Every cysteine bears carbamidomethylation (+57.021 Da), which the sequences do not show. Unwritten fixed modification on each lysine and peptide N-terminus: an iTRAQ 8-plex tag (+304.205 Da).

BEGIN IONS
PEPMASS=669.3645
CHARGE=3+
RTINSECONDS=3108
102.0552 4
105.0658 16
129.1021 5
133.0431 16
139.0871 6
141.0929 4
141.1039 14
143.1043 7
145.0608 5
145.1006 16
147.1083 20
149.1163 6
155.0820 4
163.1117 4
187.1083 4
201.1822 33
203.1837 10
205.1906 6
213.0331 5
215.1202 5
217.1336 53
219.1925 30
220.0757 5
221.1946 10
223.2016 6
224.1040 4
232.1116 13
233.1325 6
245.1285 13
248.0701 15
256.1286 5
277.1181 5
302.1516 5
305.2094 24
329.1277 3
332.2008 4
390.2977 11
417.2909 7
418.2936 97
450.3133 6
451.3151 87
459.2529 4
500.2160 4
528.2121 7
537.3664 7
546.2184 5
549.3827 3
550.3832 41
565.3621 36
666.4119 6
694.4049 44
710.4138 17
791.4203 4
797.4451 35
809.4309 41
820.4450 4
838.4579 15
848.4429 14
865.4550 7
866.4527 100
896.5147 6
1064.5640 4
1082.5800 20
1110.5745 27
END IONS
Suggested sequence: IFEN[Deamidated]GPFVSCVK
Match probability: 0.99
Elemental formula: C78[13C]14H144N20[15N]2O25S; Mass error: -4.4 ppm; Matched intensity: 72%; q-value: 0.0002; Observed mass: 2005.072 Da
Peak identities: 866.4527: b5+ | 418.2936: b1+ | 451.3151: y1+ | 217.1336: internal PF-CO | 694.4049: b3+ | 809.4309: b4+ | 550.3832: y2+ | 565.3621: b2+ | 797.4451: y4+ | 1110.5745: b7+ | 305.2094: whole tag | 1082.5800: a7+ | 710.4138: y3+ | 133.0431: Imm-C(cam) | 248.0701: internal SC | 838.4579: a5+ | 848.4429: b5-H2O+ | 245.1285: internal PF | 390.2977: a1+ | 537.3664: a2+ | 666.4119: a3+ | 896.5147: y5+ | 220.0757: internal SC-CO | 277.1181: internal FE | 155.0820: internal GP | 187.1083: internal VS | 791.4203: b4-H2O+ | 102.0552: Imm-E

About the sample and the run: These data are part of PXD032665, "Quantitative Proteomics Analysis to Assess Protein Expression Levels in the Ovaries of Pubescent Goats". The sample derives from Capra hircus. Recorded for this sample: strain: Anhui white goat; material: ovary; itraq mix: prepubertal and pubertal ovaries. The proteins had been digested by trypsin. For these measurements the instrument was Q Exactive HF.